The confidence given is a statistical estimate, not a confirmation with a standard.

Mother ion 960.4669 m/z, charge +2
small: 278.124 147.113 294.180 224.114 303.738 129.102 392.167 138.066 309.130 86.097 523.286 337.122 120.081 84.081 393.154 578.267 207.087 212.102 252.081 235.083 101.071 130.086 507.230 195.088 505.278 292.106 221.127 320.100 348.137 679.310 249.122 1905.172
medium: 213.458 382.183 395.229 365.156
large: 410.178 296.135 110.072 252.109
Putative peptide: TGHNPATFTDQNIQTFK
Reliability: very high, 99%
Also possible: nothing close
PTMs: none | Elemental formula: C84H126N24O28 | Precursor error: +1.0 ppm | Share of listed intensity explained: 83% | Backbone bonds with an ion: 9 of 16 | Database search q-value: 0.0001 | Protein: Leucine--tRNA ligase (leuS, A0ABN9YPF6) | Species: Fructobacillus tropaeoli | Neutral mass: 1918.919 Da
Fragment assignments:
410.178 → b4
296.135 → b3
110.072 → imm H
252.109 → int(HN)
382.183 → a4
395.229 → y3
278.124 → b3-H2O
147.113 → y1
294.180 → y2
224.114 → int(HN-CO)
129.102 → y1-H2O
392.167 → b4-H2O
309.130 → int(GHN)
86.097 → imm L/I
523.286 → y4
120.081 → imm F
84.081 → imm K-NH3
393.154 → b4-NH3
578.267 → b6
212.102 → int(NP)
101.071 → imm Q
130.086 → y1-NH3
507.230 → b5
195.088 → int(GH)
505.278 → y4-H2O
221.127 → int(TF-CO)
679.310 → b7
249.122 → int(TF)

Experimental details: The material is from Fructobacillus tropaeoli. Cell-free extract separated by SEC (Superdex 200) with ICP-MS detection of Se; main peak collected, reduced (DTT), alkylated (iodoacetamide), trypsin digested on filter; nanoLC C18 90 min gradient, Q Exactive HF MS/MS. The sample: strain: CRL 2034; material: cell-free extract; medium: MRSf; time: 24 h growth; extract: size-exclusion chromatography selenium peak fraction, trypsin digest. The proteins underwent trypsin digestion. For these measurements the instrument was Q Exactive HF and fragmentation was done by HCD.